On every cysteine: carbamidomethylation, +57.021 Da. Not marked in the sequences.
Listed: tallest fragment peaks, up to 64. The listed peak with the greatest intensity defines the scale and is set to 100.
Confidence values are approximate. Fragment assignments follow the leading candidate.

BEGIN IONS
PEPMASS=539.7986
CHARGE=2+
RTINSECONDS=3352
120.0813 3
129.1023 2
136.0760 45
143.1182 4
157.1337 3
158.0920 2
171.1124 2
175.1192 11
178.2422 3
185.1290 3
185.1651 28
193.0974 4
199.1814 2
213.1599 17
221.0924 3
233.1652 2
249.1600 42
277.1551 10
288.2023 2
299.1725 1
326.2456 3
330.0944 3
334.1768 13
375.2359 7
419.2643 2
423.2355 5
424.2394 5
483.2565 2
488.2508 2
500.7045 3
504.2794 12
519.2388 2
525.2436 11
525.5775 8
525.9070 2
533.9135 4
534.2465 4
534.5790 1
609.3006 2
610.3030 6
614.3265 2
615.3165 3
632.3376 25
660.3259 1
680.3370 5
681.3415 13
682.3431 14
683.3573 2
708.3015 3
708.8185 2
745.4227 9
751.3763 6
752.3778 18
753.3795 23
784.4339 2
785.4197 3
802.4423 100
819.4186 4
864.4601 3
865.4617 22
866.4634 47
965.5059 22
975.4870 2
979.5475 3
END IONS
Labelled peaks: 802.44: y7, 136.08: imm(Y), 249.16: a2, 632.34: y5, 965.51: y8, 334.18: b3, 504.28: y4, 175.12: y1, 277.16: b2, 745.42: y6, 375.24: y3, 143.12: internal-GL-CO, 193.10: internal-YG-CO, 785.42: y7-NH3, 221.09: internal-YG, 615.32: y5-NH3, 483.26: y8 2+, 158.09: y1-NH3, 614.33: y5-H2O, 784.43: y7-H2O, 171.11: internal-GL, 288.20: y2, 299.17: internal-GLQ
Best hit: LYGLQESLR
Conf.: confident, 99%
Modified residues: none | Mass error: +0.7 ppm | Bonds covered: 8 of 8 | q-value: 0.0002 | Precursor neutral mass: 1077.583 Da | Termini: one end was not made by the enzyme | Order taken from the database: none

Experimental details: Sample species: Moorella thermoacetica ATCC 39073. Recorded for this sample: strain: ATCC 39073. Proteins were digested with trypsin. Data were collected with HCD fragmentation on Orbitrap Fusion Lumos.